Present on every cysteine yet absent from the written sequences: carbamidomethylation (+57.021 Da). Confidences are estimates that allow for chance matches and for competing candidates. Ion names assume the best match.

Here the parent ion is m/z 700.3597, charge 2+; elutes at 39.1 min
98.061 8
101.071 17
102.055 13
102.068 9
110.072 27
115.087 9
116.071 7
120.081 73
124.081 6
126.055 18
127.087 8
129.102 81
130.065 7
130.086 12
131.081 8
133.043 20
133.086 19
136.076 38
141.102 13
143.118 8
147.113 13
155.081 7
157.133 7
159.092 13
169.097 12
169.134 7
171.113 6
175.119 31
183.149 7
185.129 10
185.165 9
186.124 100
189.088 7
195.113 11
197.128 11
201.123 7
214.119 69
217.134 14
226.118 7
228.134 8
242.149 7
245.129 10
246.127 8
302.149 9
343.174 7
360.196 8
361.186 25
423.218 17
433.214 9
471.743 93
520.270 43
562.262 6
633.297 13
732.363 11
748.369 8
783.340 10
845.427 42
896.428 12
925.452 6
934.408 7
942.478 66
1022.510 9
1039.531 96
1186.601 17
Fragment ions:
175.119,y1
748.369,y6
845.427,y7
423.218,y7²⁺
942.478,y8
471.743,y8²⁺
1039.531,y9
520.270,y9²⁺
1186.601,y10
214.119,b2
361.186,b3
925.452,y8-NH3
1022.510,y9-NH3
343.174,b3-H2O
186.124,a2
195.113,internal-PP
217.134,internal-FP-CO
245.129,internal-FP
101.071,Q immonium
120.081,F immonium
159.092,W immonium
Proposed sequence: NVFPPPSQTWAR
Probability correct: 0.99
Modifications: none; Molecular formula: C65H94N18O17; Calculated mass: 1398.7044 Da; Intensity explained: 59%; Protein: Disintegrin and metalloproteinase domain-containing protein 12 (ADAM12, O43184); Taxon: Homo sapiens; Neutral mass: 1398.705 Da; Order not shown by the fragments: N1-V2, S7-A11

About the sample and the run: Species: Homo sapiens. Conditioned medium fractionated with 30 kDa and 3 kDa spin filters; cell lysate short SDS-PAGE and in-gel digestion; nanoUPLC C18 reversed phase coupled to a Q Exactive Plus, positive mode, top-12 HCD, label-free. The proteins were cleaved with trypsin. Precursors were fragmented using HCD.